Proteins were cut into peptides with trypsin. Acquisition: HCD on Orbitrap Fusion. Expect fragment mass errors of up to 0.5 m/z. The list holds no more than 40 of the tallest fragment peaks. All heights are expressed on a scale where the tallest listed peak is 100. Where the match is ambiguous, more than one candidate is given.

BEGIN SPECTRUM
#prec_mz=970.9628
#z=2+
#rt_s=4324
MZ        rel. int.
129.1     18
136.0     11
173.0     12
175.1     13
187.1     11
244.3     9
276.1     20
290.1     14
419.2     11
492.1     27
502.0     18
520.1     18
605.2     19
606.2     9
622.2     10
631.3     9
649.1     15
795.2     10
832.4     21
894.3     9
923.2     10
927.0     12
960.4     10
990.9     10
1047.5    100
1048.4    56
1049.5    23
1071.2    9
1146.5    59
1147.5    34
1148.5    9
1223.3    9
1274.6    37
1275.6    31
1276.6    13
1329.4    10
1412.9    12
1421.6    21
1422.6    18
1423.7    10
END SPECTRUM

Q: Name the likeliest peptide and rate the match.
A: {"SSDETFQVSQNLLSETR": "99%"}

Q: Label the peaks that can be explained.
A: 175.1 (y1 or b2); 276.1 (y2); 290.1 (b3); 419.2 (b4); 492.1 (y4 or a5); 502.0 (b5-H2O); 520.1 (b5); 605.2 (y5); 606.2 (y5 isotope); 649.1 (b6-H2O); 795.2 (b7); 832.4 (y7); 894.3 (b8); 960.4 (y8); 1047.5 (y9); 1048.4 (y9 isotope); 1146.5 (y10); 1147.5 (y10 isotope); 1223.3 (b11); 1274.6 (y11); 1275.6 (y11 isotope); 1421.6 (y12); 1422.6 (y12 isotope)

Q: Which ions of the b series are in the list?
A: b3, b4, b5, b7, b8 and b11.

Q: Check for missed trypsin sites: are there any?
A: Count: 0.

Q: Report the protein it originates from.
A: Kinesin light chain (LOC398473, Q7ZYM0), residues 623 to 639; the same sequence is also encoded elsewhere (other genes: 3).